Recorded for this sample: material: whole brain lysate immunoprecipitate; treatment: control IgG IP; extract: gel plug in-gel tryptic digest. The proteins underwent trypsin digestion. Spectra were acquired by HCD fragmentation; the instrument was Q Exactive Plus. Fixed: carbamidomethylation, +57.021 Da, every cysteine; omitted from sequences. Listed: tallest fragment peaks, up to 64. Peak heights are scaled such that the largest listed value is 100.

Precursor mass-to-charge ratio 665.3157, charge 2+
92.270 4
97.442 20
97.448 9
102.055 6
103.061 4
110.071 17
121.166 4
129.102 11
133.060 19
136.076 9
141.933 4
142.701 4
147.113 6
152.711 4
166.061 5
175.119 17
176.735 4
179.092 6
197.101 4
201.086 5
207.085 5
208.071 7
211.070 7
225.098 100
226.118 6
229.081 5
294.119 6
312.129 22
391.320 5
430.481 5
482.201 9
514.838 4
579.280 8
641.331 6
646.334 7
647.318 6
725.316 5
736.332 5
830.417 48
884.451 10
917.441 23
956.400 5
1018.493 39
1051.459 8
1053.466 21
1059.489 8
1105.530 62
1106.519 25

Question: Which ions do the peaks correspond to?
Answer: b2 225.098, y11 1105.530, y8 830.417, y10 1018.493, y9 917.441, b3 312.129, Imm-H 110.071, y1 175.119, b5-H2O 482.201, y6 646.334, b3-H2O 294.119, b2-H2O 207.085, a2 197.101

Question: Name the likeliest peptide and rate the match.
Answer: SHSTSPSPVSMGR
Reliability: confident, 99%

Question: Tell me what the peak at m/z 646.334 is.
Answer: The signal at m/z 646.334 is annotated y6: the last 6 residues (PVSMGR), charge 1+.

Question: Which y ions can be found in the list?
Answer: y1, y6, y8, y9, y10 and y11.

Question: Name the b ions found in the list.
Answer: b2 and b3.